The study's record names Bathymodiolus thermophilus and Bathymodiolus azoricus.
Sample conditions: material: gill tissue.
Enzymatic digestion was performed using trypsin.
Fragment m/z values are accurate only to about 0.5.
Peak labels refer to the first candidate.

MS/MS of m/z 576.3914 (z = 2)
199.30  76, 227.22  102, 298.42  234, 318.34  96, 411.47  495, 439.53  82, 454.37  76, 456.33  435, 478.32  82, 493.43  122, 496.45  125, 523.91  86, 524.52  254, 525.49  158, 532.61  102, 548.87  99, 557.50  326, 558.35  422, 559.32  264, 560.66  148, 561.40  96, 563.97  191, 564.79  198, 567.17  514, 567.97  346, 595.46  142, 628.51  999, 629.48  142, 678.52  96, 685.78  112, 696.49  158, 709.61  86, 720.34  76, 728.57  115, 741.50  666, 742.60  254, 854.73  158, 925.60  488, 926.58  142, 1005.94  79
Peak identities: 199.30 -> a2, 227.22 -> b2, 298.42 -> b3, 411.47 -> b4, 454.37 -> y9-H2O 2+, 456.33 -> y4, 496.45 -> a5, 524.52 -> b5, 557.50 -> y5, 567.17 -> parent-H2O 2+, 595.46 -> b6, 628.51 -> y6, 629.48 -> y6 13C, 678.52 -> b7-H2O, 696.49 -> b7, 741.50 -> y7, 742.60 -> y7 13C, 854.73 -> y8, 925.60 -> y9, 926.58 -> y9 13C, 1005.94 -> b10
Match: LIALIATPVLK
Conf.: 0.99
Mods: none; Cleavages seen: 7 of 10; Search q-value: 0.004; Measured neutral mass: 1150.768 Da; Residues whose order the peaks leave open: P8-L10